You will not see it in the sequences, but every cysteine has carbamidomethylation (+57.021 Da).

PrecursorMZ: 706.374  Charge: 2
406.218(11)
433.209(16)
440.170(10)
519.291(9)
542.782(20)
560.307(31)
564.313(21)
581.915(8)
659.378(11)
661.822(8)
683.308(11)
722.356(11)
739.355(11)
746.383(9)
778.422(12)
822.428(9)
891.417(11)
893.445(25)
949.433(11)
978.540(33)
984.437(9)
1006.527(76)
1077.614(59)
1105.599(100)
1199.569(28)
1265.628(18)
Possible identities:
1. LVDDRFFLVCK [secure]
Modifications: only the fixed ones
Theoretical neutral mass: 1410.7330 Da
Matched intensity: 57%
Neutral mass: 1410.733 Da
Order not shown by the fragments: L1-V2, D4-F6
Labelled peaks:
y(3)	406.22
y(4)	519.29
y(8)(2+)	542.78
b(6)	746.38
b(7)	893.45
a(8)	978.54
b(8)	1006.53
b(9)	1105.60
y(9)	1199.57
b(10)	1265.63

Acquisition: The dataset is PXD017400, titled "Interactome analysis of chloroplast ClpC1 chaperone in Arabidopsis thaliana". Organism of origin: Arabidopsis thaliana. Strep-Tactin XT affinity purification, SDS-PAGE, 6 gel slices per lane, in-gel trypsin digestion, nanoLC C18 100 min gradient, Q Exactive data-dependent MS/MS. The digestion used trypsin. The mass spectrometer used for acquisition was Q Exactive.